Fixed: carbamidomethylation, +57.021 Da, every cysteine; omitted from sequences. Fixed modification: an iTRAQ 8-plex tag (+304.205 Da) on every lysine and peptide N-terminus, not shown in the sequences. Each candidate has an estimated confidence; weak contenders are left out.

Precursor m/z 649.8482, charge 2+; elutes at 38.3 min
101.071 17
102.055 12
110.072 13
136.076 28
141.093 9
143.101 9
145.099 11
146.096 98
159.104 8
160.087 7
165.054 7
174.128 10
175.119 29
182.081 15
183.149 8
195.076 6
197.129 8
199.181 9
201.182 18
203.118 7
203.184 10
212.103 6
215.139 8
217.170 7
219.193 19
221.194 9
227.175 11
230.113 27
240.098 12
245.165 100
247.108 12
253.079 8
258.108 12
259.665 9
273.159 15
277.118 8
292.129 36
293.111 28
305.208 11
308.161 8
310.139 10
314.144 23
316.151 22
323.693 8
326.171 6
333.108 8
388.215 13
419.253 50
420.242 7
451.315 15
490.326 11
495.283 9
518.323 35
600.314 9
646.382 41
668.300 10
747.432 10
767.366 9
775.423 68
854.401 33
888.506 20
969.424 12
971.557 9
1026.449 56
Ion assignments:
101.07	immonium Q
102.06	immonium E
136.08	immonium Y
182.08	y1
292.13	y2-18
293.11	y2-17
310.14	y2
419.25	b1
490.33	a2
518.32	b2
646.38	b3
747.43	a4
775.42	b4
888.51	b5
Leading candidate: NVQELTQY
Probability correct: 99%
PTMs: only the fixed ones
Chemical formula: C50[13C]7H91N14[15N]O19
Theoretical neutral mass: 1297.6821 Da
Error: -0.2 ppm
Observed mass: 1297.682 Da
Specificity: one end was not made by the enzyme

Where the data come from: The sample derives from Penaeus vannamei. Recorded for this sample: material: hepatopancreas; treatment: white spot syndrome virus infection; time: 12 h post infection. Cleavage enzyme: trypsin. Instrument of acquisition: Q Exactive HF.